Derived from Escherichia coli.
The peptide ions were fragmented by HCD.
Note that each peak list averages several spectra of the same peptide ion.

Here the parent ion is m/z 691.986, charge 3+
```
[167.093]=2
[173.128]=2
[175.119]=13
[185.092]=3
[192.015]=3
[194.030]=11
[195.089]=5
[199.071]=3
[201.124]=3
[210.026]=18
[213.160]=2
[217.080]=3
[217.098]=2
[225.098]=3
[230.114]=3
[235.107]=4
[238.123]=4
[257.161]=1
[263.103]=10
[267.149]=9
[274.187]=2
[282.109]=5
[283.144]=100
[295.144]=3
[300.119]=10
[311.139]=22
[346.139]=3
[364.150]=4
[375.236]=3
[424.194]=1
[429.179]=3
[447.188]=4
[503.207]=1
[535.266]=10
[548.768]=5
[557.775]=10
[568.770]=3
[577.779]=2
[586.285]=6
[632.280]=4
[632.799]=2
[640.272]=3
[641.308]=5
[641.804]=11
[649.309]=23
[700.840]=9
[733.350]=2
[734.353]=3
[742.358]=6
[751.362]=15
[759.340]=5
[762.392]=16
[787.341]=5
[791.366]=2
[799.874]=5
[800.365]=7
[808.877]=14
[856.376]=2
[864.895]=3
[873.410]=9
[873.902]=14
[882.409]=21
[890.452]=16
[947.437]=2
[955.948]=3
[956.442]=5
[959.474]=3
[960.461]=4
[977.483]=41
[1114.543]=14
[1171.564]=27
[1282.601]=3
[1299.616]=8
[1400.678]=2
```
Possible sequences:
1. YFFDTTQGHSQINGCTVR: 0.99
Modified residues: none
Monoisotopic mass: 2072.9374 Da
Explained intensity: 83%
Backbone bonds with an ion: 16 of 17
Protein match: Tryptophanase (tnaA, P0A853)
Residues whose order the peaks leave open: G14-C15
Fragment annotation:
175.119,y_1
274.187,y_2
375.236,y_3
535.266,y_5
649.309,y_6
762.392,y_7
890.452,y_8
977.483,y_9
1114.543,y_10
557.775,y_10 2+
1171.564,y_11
586.285,y_11 2+
1299.616,y_12
1400.678,y_13
700.840,y_13 2+
751.362,y_14 2+
808.877,y_15 2+
882.409,y_16 2+
955.948,y_17 2+
311.139,b_2
257.161,y_2-NH3
632.280,y_6-NH3
959.474,y_9-H2O
960.461,y_9-NH3
548.768,y_10-H2O 2+
1282.601,y_12-NH3
641.308,y_12-H2O 2+
641.804,y_12-NH3 2+
742.358,y_14-H2O 2+
799.874,y_15-H2O 2+
800.365,y_15-NH3 2+
873.902,y_16-NH3 2+
947.437,y_17-NH3 2+
283.144,a_2
167.093,int(GH-CO)
173.128,int(TV-CO)
195.089,int(GH)
199.071,int(DT-H2O)
201.124,int(TV)
217.080,int(DT)
225.098,int(HS)
230.114,int(TQ)
235.107,int(FD-CO)
263.103,int(FD)
267.149,int(FF-CO)
295.144,int(FF)
346.139,int(FDT-H2O)
364.150,int(FDT)
424.194,int(TQGH)
956.442,y_17 2+ isotope